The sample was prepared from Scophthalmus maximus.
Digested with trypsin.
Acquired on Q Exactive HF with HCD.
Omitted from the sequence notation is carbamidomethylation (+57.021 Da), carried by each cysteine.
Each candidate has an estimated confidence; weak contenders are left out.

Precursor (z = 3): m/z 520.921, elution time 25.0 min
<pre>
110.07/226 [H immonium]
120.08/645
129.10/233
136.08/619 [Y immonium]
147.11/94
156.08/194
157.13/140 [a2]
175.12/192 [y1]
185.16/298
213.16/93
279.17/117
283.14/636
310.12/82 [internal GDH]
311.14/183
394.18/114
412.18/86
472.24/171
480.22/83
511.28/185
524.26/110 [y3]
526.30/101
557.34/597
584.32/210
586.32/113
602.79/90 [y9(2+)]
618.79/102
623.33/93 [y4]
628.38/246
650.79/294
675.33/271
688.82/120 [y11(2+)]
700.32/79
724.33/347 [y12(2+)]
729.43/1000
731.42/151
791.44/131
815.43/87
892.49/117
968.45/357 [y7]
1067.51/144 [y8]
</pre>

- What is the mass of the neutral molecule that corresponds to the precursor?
  The neutral mass is 1559.741 Da, from (m/z − 1.00728) × 3.

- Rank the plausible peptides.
  * IAGDHVSEEVWYR: 99%
Looks chimeric with: FYTAPTAIR/2 at m/z 520.28, with b2 311.14, y5 557.34, y6 628.38, y7 729.43, y8 892.49